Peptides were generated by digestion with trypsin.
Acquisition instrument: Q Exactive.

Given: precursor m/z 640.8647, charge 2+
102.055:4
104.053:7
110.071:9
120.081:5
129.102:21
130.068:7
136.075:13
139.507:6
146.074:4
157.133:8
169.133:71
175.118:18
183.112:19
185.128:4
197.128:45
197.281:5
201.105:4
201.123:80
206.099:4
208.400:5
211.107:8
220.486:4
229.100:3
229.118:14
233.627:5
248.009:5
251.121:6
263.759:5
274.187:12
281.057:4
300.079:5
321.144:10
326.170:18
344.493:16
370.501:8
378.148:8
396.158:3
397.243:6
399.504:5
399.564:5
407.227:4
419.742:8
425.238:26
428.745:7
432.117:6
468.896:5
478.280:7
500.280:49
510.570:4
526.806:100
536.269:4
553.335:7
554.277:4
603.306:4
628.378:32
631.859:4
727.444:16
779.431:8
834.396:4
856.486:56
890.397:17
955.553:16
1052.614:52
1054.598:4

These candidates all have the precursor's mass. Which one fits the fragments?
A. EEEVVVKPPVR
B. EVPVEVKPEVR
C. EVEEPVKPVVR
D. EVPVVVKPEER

Candidate B. Counting the matched b and y ions gives 3 for A, 15 for B, 5 for C and 10 for D.

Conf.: 99%
Interpreted peaks: 102.055 [a(1)], 169.133 [int VP-CO], 175.118 [y(1)], 197.128 [int VP], 201.123 [a(2)], 211.107 [b(2)-H2O], 229.118 [b(2)], 274.187 [y(2)], 326.170 [b(3)], 397.243 [a(4)], 407.227 [b(4)-H2O], 419.742 [y(7)-H2O++], 425.238 [b(4)], 428.745 [y(7)++], 478.280 [y(8)++], 500.280 [y(4)], 526.806 [y(9)++], 536.269 [b(5)-H2O], 553.335 [int PVEVK], 554.277 [b(5)], 628.378 [y(5)], 631.859 [parent-H2O++], 727.444 [y(6)], 856.486 [y(7)], 955.553 [y(8)], 1052.614 [y(9)]